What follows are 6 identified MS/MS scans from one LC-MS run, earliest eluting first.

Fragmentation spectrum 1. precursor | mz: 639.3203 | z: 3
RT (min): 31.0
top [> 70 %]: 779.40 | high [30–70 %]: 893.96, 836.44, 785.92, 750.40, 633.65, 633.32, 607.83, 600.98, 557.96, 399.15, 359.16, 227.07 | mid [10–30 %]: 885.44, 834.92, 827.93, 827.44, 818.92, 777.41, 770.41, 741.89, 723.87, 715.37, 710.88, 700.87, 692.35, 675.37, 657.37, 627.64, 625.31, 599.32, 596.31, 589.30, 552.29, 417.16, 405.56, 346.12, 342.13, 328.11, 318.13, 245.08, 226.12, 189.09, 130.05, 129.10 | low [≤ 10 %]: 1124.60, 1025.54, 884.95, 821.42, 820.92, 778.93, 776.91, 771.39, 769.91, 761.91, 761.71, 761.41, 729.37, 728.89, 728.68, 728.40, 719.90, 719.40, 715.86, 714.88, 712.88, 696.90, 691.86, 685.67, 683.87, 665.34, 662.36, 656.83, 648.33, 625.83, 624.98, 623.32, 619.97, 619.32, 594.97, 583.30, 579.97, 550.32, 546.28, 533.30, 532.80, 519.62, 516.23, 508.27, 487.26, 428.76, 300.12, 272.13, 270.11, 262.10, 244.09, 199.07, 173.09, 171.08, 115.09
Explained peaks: 262.10 y(2) +QD; 359.16 y(3) +P; 487.26 y(4) +K; 607.83 y(10)^2+; 665.34 y(11)^2+ +D; 700.87 y(12)^2+ +A; 750.40 y(13)^2+ +V; 785.92 y(14)^2+ +A; 836.44 y(15)^2+ +T; 557.96 y(15)^3+; 893.96 y(16)^2+ +D; 596.31 y(16)^3+; 130.05 b(1) +[Acetyl]-S; 245.08 b(2) +D; 346.12 b(3) +T; 417.16 b(4) +A; 516.23 b(5) +V; 779.40 b(14)^2+; 827.93 b(15)^2+ +P; 244.09 y(2)-H2O; 342.13 y(3)-NH3; 599.32 y(10)-NH3^2+; 656.83 y(11)-NH3^2+; 691.86 y(12)-H2O^2+; 692.35 y(12)-NH3^2+; 741.89 y(13)-NH3^2+; 776.91 y(14)-H2O^2+; 777.41 y(14)-NH3^2+; 827.44 y(15)-H2O^2+; 884.95 y(16)-H2O^2+; 885.44 y(16)-NH3^2+; 227.07 b(2)-H2O; 328.11 b(3)-H2O; 399.15 b(4)-H2O; 818.92 b(15)-H2O^2+; 318.13 a(3); 633.32 precursor-H2O^3+; 633.65 precursor-NH3^3+; 173.09 TA internal; 226.12 PQ internal
Candidate: [Acetyl]-SDTAVADTRRLNSKPQD - secure

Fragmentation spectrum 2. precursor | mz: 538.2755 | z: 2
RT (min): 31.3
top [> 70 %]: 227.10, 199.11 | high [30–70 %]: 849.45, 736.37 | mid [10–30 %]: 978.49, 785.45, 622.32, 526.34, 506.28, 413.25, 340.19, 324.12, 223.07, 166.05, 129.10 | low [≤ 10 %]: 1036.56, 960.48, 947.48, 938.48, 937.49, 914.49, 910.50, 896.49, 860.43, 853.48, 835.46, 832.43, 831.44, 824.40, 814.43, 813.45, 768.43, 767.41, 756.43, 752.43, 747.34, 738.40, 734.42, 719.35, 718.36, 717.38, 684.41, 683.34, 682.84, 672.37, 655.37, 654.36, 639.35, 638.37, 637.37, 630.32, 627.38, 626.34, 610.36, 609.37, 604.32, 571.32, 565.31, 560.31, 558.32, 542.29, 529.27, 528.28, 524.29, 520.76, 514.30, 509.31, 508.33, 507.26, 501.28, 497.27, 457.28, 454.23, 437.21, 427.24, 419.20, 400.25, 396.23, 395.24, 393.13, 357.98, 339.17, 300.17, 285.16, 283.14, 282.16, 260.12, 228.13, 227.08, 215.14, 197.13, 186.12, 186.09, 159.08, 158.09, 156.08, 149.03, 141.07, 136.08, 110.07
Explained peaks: 166.05 y(1) +M[Oxidation]; 223.07 y(2) +G; 324.12 y(3) +T; 437.21 y(4) +L; 565.31 y(5) +K; 622.32 y(6) +G; 736.37 y(7) +N; 849.45 y(8) +L; 978.49 y(9) +E; 227.10 b(2) +PE; 340.19 b(3) +L; 454.23 b(4) +N; 639.35 b(6) +GK; 752.43 b(7) +L; 853.48 b(8) +T; 427.24 b(8)^2+; 910.50 b(9) +G; 159.08 y(2)-CH4SO; 260.12 y(3)-CH4SO; 419.20 y(4)-H2O; 558.32 y(6)-CH4SO; 672.37 y(7)-CH4SO; 718.36 y(7)-H2O; 785.45 y(8)-CH4SO; 831.44 y(8)-H2O; 832.43 y(8)-NH3; 914.49 y(9)-CH4SO; 960.48 y(9)-H2O; 734.42 b(7)-H2O; 835.46 b(8)-H2O; 199.11 a(2); 506.28 precursor-CH4SO^2+; 529.27 precursor-H2O^2+; 186.12 GK internal; 197.13 LT-H2O internal; 215.14 LT internal; 228.13 LN internal; 285.16 LNG internal; 300.17 NGK internal; 400.25 GKLT internal; 413.25 LNGK internal
Candidate: PELNGKLTGM[Oxidation] - secure

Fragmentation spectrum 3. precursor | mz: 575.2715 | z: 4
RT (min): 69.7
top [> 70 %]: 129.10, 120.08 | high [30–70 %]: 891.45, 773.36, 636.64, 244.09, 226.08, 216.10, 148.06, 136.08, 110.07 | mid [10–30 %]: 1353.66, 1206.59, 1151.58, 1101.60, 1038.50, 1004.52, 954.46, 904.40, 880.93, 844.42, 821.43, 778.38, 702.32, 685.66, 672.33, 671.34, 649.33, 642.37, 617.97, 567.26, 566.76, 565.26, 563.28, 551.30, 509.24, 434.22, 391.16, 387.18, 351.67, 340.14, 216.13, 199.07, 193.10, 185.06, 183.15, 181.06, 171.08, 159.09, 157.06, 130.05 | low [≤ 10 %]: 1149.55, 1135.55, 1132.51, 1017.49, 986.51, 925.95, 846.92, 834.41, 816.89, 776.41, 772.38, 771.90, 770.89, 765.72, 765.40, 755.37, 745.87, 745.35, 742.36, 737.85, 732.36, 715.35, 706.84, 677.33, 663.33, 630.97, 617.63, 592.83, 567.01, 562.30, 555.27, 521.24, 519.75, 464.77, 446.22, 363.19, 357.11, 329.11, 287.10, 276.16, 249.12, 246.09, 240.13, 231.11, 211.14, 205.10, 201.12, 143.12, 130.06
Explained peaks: 148.06 y(1) +E; 276.16 y(2) +K; 363.19 y(3) +S; 434.22 y(4) +A; 565.26 y(5) +M; 702.32 y(6) +H; 351.67 y(6)^2+; 773.36 y(7) +A; 387.18 y(7)^2+; 904.40 y(8) +M; 1017.49 y(9) +L; 509.24 y(9)^2+; 1132.51 y(10) +D; 566.76 y(10)^2+; 844.42 y(15)^2+; 563.28 y(15)^3+; 925.95 y(16)^2+ +Y; 617.63 y(16)^3+; 954.46 y(17)^2+ +G; 636.64 y(17)^3+; 685.66 y(18)^3+ +F; 244.09 b(2) +NE; 391.16 b(3) +F; 130.05 y(1)-H2O; 226.08 b(2)-H2O; 216.10 a(2); 205.10 FG internal; 216.13 SK internal; 340.14 MAH internal; 110.07 H immonium; 120.08 F immonium; 136.08 Y immonium; 567.26 y(10)^2+ 13C; 617.97 y(16)^3+ 13C
Candidate: NEFGYSNRVVDLMAHMASKE - secure
Likely interfering peptide: MNEDPAKRPKFDMIVPILEKMQDK/5 at m/z 575.50, with 246.09 b(2); 521.24 y(4); 649.33 y(5); 778.38 y(6); 1101.60 y(9)

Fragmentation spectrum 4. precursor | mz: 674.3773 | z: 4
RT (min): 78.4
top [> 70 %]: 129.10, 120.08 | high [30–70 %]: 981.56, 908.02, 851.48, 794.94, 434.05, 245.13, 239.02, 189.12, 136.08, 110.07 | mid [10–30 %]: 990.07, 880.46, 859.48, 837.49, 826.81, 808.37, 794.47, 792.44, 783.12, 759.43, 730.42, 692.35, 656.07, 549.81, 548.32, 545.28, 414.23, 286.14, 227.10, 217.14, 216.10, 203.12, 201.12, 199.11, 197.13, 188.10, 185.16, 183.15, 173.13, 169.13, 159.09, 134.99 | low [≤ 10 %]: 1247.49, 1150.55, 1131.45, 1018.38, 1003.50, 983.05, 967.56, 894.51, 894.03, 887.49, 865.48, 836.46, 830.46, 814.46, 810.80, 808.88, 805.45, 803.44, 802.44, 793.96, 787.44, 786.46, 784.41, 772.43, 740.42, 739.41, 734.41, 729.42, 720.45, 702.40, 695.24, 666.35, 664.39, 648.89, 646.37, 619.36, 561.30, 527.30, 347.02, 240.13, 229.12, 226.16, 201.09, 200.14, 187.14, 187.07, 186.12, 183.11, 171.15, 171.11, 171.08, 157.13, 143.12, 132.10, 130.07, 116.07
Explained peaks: 189.12 y(2) +VA; 880.46 y(8); 245.13 b(2) +ML; 729.42 b(6); 648.89 b(11)^2+; 730.42 b(12)^2+ +Y; 794.94 b(13)^2+ +E; 851.48 b(14)^2+ +L; 908.02 b(15)^2+ +L; 981.56 b(16)^2+ +F; 740.42 b(18)^3+ +KE; 759.43 b(19)^3+ +G; 792.44 b(20)^3+ +V; 171.11 y(2)-H2O; 548.32 b(9)-NH3^2+; 217.14 a(2); 286.14 EGV internal; 414.23 KEGV internal; 120.08 F immonium; 136.08 Y immonium
Candidate: MLMPKKNRIAIYELLFKEGVMVA - secure

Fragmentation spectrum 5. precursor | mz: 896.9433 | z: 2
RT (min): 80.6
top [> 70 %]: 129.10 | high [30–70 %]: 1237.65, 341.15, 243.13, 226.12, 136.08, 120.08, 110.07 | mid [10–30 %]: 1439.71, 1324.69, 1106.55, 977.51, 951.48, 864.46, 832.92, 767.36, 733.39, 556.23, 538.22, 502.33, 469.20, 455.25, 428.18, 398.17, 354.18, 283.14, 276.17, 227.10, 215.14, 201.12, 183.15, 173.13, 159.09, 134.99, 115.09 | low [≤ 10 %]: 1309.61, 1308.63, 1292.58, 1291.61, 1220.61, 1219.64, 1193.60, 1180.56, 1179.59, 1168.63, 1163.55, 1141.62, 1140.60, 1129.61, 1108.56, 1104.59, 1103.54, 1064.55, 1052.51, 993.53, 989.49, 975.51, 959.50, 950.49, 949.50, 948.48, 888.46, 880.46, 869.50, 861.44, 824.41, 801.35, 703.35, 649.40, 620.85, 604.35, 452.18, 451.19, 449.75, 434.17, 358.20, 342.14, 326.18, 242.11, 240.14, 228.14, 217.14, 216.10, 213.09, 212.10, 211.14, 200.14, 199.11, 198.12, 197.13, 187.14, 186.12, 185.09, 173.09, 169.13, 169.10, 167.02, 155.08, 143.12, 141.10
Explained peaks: 502.33 y(4); 993.53 y(9); 1140.60 y(10) +F; 1237.65 y(11) +P; 1324.69 y(12) +S; 1439.71 y(13) +D; 832.92 y(15)^2+ +PQ; 861.44 y(16)^2+ +G; 226.12 b(3) +AGP; 354.18 b(4) +Q; 469.20 b(5) +D; 556.23 b(6) +S; 243.13 y(2)-H2O; 975.51 y(9)-H2O; 1219.64 y(11)-H2O; 1220.61 y(11)-NH3; 824.41 y(15)-NH3^2+; 451.19 b(5)-H2O; 452.18 b(5)-NH3; 538.22 b(6)-H2O; 198.12 a(3); 326.18 a(4); 216.10 GGT internal; 283.14 GPQ internal; 341.15 PQD internal; 398.17 GPQD internal; 428.18 PQDS internal; 120.08 F immonium
Candidate: AGPQDSPFEGGTFKLEL - secure

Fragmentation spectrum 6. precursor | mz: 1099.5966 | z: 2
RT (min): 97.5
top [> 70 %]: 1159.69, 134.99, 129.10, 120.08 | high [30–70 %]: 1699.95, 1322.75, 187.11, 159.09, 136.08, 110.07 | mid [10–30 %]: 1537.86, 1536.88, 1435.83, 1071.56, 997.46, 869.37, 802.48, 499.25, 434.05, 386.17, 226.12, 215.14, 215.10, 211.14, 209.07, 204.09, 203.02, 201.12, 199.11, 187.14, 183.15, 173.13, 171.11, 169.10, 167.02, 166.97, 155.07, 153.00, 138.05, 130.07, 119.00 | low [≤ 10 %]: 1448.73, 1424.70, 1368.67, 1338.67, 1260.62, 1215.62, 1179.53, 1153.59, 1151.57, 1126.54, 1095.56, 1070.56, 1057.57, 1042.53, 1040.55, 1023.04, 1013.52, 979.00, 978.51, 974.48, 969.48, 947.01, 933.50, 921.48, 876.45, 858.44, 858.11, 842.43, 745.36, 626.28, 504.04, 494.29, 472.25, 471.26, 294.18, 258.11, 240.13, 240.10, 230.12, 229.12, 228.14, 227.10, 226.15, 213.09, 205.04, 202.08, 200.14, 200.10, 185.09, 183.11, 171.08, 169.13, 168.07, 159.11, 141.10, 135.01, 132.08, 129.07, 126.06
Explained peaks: 802.48 y(7); 1159.69 y(10) +PFI; 1322.75 y(11) +Y; 1435.83 y(12) +L; 1536.88 y(13) +T; 1699.95 y(14) +Y; 200.10 b(2) +AQ; 386.17 b(4) +EG; 499.25 b(5) +I; 876.45 b(8) +YTL; 201.12 y(2)-H2O; 745.36 b(7)-H2O; 858.44 b(8)-H2O; 471.26 a(5); 120.08 F immonium; 136.08 Y immonium
Candidate: AQEGIYTLYPFINSRIITV - probable

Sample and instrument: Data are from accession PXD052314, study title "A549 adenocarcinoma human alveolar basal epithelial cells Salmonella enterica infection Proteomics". Species listed for the study: Escherichia coli and Homo sapiens. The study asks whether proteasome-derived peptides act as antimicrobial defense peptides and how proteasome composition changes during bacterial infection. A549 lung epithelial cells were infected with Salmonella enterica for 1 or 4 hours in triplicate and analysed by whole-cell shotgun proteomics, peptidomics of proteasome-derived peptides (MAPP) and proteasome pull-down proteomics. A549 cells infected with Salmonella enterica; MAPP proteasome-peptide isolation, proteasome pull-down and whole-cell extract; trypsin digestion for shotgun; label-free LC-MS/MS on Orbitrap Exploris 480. Sample details: strain: A549; material: cells. No protease digestion was performed before the peptides were measured. Precursors were fragmented using HCD; instrument: Orbitrap Exploris 480.